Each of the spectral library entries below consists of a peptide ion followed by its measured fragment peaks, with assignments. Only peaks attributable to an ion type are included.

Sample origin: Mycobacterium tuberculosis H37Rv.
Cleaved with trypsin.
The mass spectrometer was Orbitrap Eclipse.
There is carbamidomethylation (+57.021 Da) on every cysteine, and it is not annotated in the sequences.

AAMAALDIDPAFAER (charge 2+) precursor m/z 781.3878
115.086 (2) [a_2] 120.080 (2) [imm F] 143.082 (3) [b_2] 169.097 (3) [internal PA] 175.090 (3) [internal AM-CO]
175.119 (8) [y_1] 203.085 (5) [internal AM] 256.166 (2) [internal AAL] 274.122 (23) [b_3] 304.162 (2) [y_2]
317.165 (5) [a_4] 345.159 (21) [b_4] 375.200 (4) [y_3] 387.206 (2) [internal MAAL] 388.202 (6) [a_5]
416.197 (15) [b_5] 501.285 (2) [a_6] 522.268 (2) [y_4] 529.281 (4) [b_6] 644.310 (5) [b_7]
673.334 (3) [y_6-NH3] 690.358 (100) [y_6] 788.364 (2) [y_7-NH3] 805.384 (22) [y_7] 918.467 (19) [y_8]
1033.495 (42) [y_9] 1146.579 (31) [y_10] 1217.616 (21) [y_11] 1288.650 (9) [y_12]
Posterior probability: 99%